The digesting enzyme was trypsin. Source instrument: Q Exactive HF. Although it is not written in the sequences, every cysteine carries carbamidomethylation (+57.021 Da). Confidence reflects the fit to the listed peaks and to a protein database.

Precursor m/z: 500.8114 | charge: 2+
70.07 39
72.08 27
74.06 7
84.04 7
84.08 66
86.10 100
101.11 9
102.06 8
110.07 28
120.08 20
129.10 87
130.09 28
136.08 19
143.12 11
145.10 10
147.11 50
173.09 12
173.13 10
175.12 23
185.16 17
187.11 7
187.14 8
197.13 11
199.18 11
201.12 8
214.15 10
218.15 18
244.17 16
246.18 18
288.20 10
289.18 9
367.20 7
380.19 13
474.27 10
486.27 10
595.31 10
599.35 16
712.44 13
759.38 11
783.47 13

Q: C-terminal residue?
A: K, lysine.

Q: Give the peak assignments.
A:
y1 +K 147.11
y2 +A 218.15
y3 +A 289.18
b4 486.27
b5 +L 599.35
b6 +I 712.44
b7 +A 783.47
y1-H2O 129.10
y1-NH3 130.09
y2-NH3 201.12
T immonium 74.06
K-NH3 immonium 84.08
L/I immonium 86.10
K immonium 101.11

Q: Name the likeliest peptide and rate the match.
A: RTIDLIAAK
Chance of being right: 0.99

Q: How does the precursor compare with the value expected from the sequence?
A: Computed m/z 500.8111, giving +0.6 ppm error.